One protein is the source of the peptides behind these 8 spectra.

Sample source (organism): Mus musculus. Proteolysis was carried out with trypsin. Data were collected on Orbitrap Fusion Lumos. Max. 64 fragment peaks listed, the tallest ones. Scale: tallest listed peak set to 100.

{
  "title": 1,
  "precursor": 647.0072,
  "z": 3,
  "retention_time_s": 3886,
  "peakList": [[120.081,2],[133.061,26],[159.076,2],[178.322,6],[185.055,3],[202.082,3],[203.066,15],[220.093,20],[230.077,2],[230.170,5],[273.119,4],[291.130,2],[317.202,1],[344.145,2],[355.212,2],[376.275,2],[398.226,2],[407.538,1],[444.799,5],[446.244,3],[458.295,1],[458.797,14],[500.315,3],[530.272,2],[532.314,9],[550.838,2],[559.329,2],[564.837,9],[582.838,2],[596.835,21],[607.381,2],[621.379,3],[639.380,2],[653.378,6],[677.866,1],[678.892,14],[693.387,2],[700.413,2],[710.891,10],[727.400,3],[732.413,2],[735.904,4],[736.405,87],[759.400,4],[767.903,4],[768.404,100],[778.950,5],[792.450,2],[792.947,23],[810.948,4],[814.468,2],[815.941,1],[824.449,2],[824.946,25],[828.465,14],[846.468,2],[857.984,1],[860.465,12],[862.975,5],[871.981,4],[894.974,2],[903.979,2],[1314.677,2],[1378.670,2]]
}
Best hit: (tmt)-SELK(tmt)M(ox)EIDDLASN (prob. 99%)
Peak annotations: b9^2 = 768.40; y1 = 133.06; b10^2 = 824.95; b6^2 = 596.84; y2 = 220.09; y2-NH3 = 203.07; b4^2 = 458.80; b11^2 = 860.47; b8^2 = 710.89; b5^2 = 532.31; b7^2 = 653.38; whole tag = 230.17; b9-H2O^2 = 759.40; y3-H2O = 273.12; b2 = 446.24; y2-H2O = 202.08; b12-H2O^2 = 894.97; AS internal = 159.08; b3 = 559.33; b12^2 = 903.98; y3 = 291.13; IDD internal = 344.15; b10-H2O^2 = 815.94; b1 = 317.20

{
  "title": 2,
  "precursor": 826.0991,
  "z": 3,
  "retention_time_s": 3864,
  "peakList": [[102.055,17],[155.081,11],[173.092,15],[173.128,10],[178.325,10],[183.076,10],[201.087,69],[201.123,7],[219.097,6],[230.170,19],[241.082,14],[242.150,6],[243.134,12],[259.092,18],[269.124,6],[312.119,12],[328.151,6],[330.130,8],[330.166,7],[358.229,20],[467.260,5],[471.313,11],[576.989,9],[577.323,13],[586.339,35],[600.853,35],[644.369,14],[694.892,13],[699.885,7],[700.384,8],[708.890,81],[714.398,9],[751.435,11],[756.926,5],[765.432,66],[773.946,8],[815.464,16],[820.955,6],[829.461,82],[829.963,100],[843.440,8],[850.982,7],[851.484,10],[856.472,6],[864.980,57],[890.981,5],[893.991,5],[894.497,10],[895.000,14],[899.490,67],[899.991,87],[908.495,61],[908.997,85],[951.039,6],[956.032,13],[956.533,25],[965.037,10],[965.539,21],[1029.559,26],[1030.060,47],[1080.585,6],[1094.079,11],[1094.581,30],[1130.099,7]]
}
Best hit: (tmt)-QIDQEK(tmt)SELQASLEEAEA (prob. 99%)
Peak annotations: b10^2+i = 829.96; b12-NH3^2 = 899.99; b12^2+i = 909.00; b10^2 = 829.46; b8^2 = 708.89; y2-H2O = 201.09; b12-H2O^2 = 899.49; b9^2 = 765.43; b12^2 = 908.50; b11^2 = 864.98; b14^2+i = 1030.06; b6^2 = 600.85; b3 = 586.34; b14^2 = 1029.56; b13-NH3^2 = 956.53; b13^2+i = 965.54; b1 = 358.23; whole tag = 230.17; EE internal = 259.09; Imm-E = 102.06; b7^2 = 644.37; EE-H2O internal = 241.08; b13-H2O^2 = 956.03; EEA-H2O internal = 312.12; EL internal = 243.13; b2 = 471.31; b15^2 = 1094.08; b13^2 = 965.04; SL-CO internal = 173.13; b4 = 714.40; b8-H2O^2+i = 700.38; b5 = 843.44; EEA internal = 330.13; b8-H2O^2 = 699.89; SL internal = 201.12; SEL internal = 330.17; y2 = 219.10; LQ internal = 242.15; b10-NH3^2 = 820.96; b11-NH3^2 = 856.47; b9-NH3^2 = 756.93

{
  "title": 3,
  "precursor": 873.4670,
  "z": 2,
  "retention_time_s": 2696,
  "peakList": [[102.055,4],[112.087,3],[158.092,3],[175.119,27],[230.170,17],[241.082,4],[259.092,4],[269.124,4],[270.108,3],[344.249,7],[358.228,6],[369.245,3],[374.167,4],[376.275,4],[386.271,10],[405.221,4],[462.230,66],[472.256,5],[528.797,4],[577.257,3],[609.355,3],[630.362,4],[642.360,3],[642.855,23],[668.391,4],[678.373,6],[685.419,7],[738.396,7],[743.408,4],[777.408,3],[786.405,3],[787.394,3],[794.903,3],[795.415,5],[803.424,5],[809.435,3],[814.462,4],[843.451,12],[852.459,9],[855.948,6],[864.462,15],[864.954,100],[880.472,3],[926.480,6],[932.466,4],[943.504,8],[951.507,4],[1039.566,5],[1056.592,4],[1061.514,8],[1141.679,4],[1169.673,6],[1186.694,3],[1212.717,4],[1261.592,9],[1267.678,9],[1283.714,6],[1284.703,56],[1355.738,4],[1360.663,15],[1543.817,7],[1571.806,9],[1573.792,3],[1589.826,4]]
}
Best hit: (tmt)-RVAEQ(deam)ELLDASER (prob. 99%)
Peak annotations: prec-NH3^2 = 864.95; y4 = 462.23; b9 = 1284.70; y1 = 175.12; b9^2 = 642.86; whole tag = 230.17; prec-H2O^2 = 864.46; y12 = 1360.66; b1 = 386.27; b9-NH3 = 1267.68; b12 = 1571.81; y11 = 1261.59; b6 = 943.50; y9 = 1061.51; b4 = 685.42; a12 = 1543.82; b10^2 = 678.37; b8 = 1169.67; b6-NH3 = 926.48; b6^2 = 472.26; b7-NH3 = 1039.57; y7 = 803.42; y8 = 932.47; b7 = 1056.59; EQ(deam)-H2O internal = 241.08; b4-NH3 = 668.39; a8 = 1141.68; b7^2 = 528.80; EQ(deam) internal = 259.09; Imm-E = 102.06; b10 = 1355.74; b5 = 814.46; y3-NH3 = 374.17; Imm-R-NH3 = 112.09; y5 = 577.26; y1-NH3 = 158.09; b12-H2O^2 = 777.41; b12^2 = 786.41

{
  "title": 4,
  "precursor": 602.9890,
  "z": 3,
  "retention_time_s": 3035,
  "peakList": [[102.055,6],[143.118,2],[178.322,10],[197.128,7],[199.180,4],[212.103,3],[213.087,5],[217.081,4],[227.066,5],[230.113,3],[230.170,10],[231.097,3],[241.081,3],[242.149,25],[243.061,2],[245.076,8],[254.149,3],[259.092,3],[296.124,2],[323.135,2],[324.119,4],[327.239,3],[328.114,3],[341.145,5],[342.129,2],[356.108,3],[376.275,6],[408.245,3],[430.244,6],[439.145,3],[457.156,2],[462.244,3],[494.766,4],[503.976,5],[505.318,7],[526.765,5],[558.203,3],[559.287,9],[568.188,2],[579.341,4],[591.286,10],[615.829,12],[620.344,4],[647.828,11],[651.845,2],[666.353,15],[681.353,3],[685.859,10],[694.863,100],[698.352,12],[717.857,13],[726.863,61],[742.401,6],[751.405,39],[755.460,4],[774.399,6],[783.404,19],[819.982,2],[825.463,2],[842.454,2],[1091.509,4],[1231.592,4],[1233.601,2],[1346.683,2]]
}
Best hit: AGLLGTLEEM(ox)RDEK(tmt) (prob. 99%)
Peak annotations: y10-CH4SO^2 = 694.86; y10^2 = 726.86; y11-CH4SO^2 = 751.41; b3 = 242.15; y11^2 = 783.40; y9-CH4SO^2 = 666.35; y10-H2O^2 = 717.86; y8-CH4SO^2 = 615.83; y9^2 = 698.35; y8^2 = 647.83; whole tag = 230.17; y7^2 = 591.29; y7-CH4SO^2 = 559.29; y2 = 505.32; y11-H2O^2 = 774.40; y5-CH4SO^2 = 430.24; y1 = 376.28; Imm-E = 102.06; y6^2 = 526.77; y6-CH4SO^2 = 494.77; y3 = 620.34; y5^2 = 462.24

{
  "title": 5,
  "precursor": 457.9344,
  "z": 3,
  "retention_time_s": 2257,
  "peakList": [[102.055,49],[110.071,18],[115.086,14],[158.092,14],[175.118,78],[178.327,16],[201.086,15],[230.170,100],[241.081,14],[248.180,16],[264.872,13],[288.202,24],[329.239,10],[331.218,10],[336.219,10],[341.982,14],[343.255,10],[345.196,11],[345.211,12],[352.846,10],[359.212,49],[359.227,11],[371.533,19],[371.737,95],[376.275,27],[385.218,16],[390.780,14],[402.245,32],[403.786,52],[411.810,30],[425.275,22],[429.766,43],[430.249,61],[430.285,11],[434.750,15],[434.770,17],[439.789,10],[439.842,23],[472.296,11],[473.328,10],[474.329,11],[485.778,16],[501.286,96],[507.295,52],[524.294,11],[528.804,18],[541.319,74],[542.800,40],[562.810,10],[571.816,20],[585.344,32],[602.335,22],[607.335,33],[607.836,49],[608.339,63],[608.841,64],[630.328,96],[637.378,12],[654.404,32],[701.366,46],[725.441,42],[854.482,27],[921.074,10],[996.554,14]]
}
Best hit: (tmt)-Q(deam)AAEAIRNLR (prob. 99%)
Peak annotations: whole tag = 230.17; b3 = 501.29; b4 = 630.33; y6^2 = 371.74; y1 = 175.12; y4-NH3 = 541.32; b2 = 430.25; y9^2 = 507.30; b1 = 359.21; Imm-E = 102.06; b5 = 701.37; y6-NH3 = 725.44; b8^2 = 542.80; y3 = 402.25; y5-NH3 = 654.40; y7-NH3 = 854.48; y2 = 288.20; a4 = 602.34; b7^2 = 485.78; y3-NH3 = 385.22; AE internal = 201.09; y1-NH3 = 158.09; y9-NH3 = 996.55; y5^2 = 336.22; a1 = 331.22

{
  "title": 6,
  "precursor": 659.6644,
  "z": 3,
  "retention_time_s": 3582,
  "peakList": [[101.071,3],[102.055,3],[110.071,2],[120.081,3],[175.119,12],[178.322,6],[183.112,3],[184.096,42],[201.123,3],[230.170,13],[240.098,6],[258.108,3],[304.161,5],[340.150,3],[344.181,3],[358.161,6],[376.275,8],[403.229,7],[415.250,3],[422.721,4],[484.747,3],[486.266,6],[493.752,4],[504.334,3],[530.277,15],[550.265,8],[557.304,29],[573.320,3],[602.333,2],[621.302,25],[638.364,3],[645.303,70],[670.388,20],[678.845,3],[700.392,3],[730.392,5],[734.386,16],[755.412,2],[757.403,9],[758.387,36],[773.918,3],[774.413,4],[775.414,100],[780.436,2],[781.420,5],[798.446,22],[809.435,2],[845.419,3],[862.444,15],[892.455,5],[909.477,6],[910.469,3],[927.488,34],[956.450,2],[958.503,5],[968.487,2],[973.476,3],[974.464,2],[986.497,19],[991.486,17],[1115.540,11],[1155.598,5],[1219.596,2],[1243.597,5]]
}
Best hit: (tmt)-GQDDLK(succ)EQLAM(ox)VER (prob. 90%)
Peak annotations: b4 = 645.30; b5 = 758.39; y8-CH4SO = 927.49; y5-CH4SO = 557.30; y5 = 621.30; y7-CH4SO = 798.45; y6-CH4SO = 670.39; b6 = 986.50; y8 = 991.49; y6 = 734.39; b3 = 530.28; y7 = 862.44; whole tag = 230.17; y1 = 175.12; b7 = 1115.54; y4 = 550.27; y3 = 403.23; y4-CH4SO = 486.27; K(succ)E internal = 358.16; EQ-H2O internal = 240.10; y2 = 304.16; a5 = 730.39; y9-CH4SO = 1155.60; a6 = 958.50; b8 = 1243.60; b6^2 = 493.75; y7-H2O^2 = 422.72; y8-H2O = 973.48; b2 = 415.25; Imm-E = 102.06; b6-H2O^2 = 484.75; Imm-Q = 101.07; y7-NH3 = 845.42; b9^2 = 678.85; EQ internal = 258.11; K(succ)E-H2O internal = 340.15; y8-NH3 = 974.46; y9 = 1219.60; b6-H2O = 968.49

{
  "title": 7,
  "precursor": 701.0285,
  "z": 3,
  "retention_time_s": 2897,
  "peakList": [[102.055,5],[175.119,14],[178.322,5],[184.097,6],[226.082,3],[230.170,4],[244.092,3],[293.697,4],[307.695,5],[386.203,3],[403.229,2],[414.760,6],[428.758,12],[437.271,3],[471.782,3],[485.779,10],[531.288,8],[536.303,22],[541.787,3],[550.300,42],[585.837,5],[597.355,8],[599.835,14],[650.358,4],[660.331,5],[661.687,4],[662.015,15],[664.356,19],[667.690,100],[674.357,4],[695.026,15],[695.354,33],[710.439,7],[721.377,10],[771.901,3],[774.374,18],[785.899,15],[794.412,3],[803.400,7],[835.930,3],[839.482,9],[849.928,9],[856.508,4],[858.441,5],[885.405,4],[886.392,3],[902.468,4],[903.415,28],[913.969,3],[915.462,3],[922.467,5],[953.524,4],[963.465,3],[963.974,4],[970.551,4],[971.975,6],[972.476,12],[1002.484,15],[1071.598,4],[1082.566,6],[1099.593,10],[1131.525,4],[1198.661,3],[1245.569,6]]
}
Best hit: (tmt)-VRELENEVENEQK(succ)R (prob. 90%)
Peak annotations: b7^2 = 550.30; prec-NH3^3 = 695.35; y6 = 903.42; b9^2 = 664.36; y5 = 774.37; b11^2 = 785.90; prec-H2O^3 = 695.03; y7 = 1002.48; y1 = 175.12; b8^2 = 599.84; b5^2 = 428.76; b7 = 1099.59; b10^2 = 721.38; b6^2 = 485.78; b12^2 = 849.93; b5-NH3 = 839.48; b3-NH3 = 597.36; y3 = 531.29; b4-NH3 = 710.44; b7-NH3 = 1082.57; y9 = 1245.57; b3^2 = 307.70; y4 = 660.33; Imm-E = 102.06; b6-NH3 = 953.52; whole tag = 230.17; y6-H2O = 885.41; y8 = 1131.53; b13^2 = 963.97; a7 = 1071.60; b6 = 970.55; b5 = 856.51; EN internal = 244.09; y2-NH3 = 386.20; b7-NH3^2 = 541.79; b8 = 1198.66; y6-NH3 = 886.39; EN-H2O internal = 226.08; y2 = 403.23

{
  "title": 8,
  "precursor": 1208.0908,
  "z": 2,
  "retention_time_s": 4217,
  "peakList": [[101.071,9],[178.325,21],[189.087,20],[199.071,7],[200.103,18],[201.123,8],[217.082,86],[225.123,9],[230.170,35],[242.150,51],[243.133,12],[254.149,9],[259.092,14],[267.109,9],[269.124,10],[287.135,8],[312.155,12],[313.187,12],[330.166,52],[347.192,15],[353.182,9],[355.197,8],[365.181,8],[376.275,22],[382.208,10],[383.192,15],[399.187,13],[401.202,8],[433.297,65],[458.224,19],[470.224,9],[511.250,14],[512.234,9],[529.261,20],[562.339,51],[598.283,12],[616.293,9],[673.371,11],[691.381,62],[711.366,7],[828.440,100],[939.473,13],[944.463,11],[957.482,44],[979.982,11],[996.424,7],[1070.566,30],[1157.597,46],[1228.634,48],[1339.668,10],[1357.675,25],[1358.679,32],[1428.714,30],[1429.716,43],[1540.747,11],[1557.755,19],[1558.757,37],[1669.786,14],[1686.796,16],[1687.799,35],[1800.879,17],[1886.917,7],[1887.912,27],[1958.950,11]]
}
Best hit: SELQASLEEAEASLEHEEGK(tmt) (prob. 99%)
Peak annotations: y5 = 828.44; b2 = 217.08; y2 = 433.30; y4 = 691.38; b3 = 330.17; y3 = 562.34; LQ internal = 242.15; y9 = 1228.63; y8 = 1157.60; y6 = 957.48; y11+i = 1429.72; whole tag = 230.17; y10+i = 1358.68; y7 = 1070.57; y11 = 1428.71; y10 = 1357.68; y1 = 376.28; b5 = 529.26; a2 = 189.09; b4 = 458.22; y12 = 1557.76; QA internal = 200.10; y13 = 1686.80; y13-NH3 = 1669.79; b5-H2O = 511.25; EE internal = 259.09; y6-H2O = 939.47; EL internal = 243.13; LQA internal = 313.19; b3-H2O = 312.16; b6-H2O = 598.28; y4-H2O = 673.37; QAS-H2O internal = 269.12; y10-H2O = 1339.67; b5-NH3 = 512.23; EH internal = 267.11; b6 = 616.29; EL-H2O internal = 225.12; Imm-Q = 101.07; ASLE internal = 401.20; QAS internal = 287.14; SL internal = 201.12; b7-H2O = 711.37; b2-H2O = 199.07; y15 = 1886.92

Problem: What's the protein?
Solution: Myosin-4 (Myh4, Q5SX39).